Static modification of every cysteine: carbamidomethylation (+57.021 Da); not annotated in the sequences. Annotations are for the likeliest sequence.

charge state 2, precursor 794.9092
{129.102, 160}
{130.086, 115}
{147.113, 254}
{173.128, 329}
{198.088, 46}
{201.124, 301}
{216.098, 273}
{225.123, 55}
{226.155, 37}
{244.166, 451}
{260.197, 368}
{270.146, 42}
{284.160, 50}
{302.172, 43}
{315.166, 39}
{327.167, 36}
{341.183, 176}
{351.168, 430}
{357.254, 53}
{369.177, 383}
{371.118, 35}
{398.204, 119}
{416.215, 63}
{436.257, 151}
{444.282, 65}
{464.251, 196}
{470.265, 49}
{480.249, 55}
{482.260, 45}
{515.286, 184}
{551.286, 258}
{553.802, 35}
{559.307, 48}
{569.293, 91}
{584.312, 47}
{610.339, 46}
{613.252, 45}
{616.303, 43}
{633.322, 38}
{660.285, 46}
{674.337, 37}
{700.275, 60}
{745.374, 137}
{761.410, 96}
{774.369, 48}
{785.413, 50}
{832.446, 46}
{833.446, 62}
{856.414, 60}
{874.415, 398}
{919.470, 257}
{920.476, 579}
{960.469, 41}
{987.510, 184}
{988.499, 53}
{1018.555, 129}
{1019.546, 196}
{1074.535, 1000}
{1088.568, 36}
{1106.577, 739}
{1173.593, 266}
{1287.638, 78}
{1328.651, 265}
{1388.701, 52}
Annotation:
m/z 147.113: y1
m/z 244.166: y2
m/z 357.254: y3
m/z 444.282: y4
m/z 559.307: y5
m/z 674.337: y6
m/z 745.374: y7
m/z 874.415: y8
m/z 987.510: y9
m/z 1074.535: y10
m/z 1173.593: y11
m/z 1287.638: y12
m/z 1388.701: y13
m/z 201.124: b2
m/z 302.172: b3
m/z 416.215: b4
m/z 515.286: b5
m/z 129.102: y1-H2O
m/z 130.086: y1-NH3
m/z 226.155: y2-H2O
m/z 856.414: y8-H2O
m/z 284.160: b3-H2O
m/z 398.204: b4-H2O
m/z 584.312: b6-H2O
m/z 173.128: a2
m/z 198.088: TN-H2O internal
m/z 216.098: TN internal
m/z 315.166: TNV internal
First choice: SLTNVSIEADDSLPK
Confidence in the match: 99%
Molecular formula: C67H113N17O27 | Theoretical neutral mass: 1587.7992 Da | Bond coverage: 13 of 14 | Organism: Trichoplusia ni

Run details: Organisms in this study: Spodoptera frugiperda and Trichoplusia ni. Enzyme: trypsin. Fragment peaks have been charge-reduced to 1+ wherever their charge could be determined.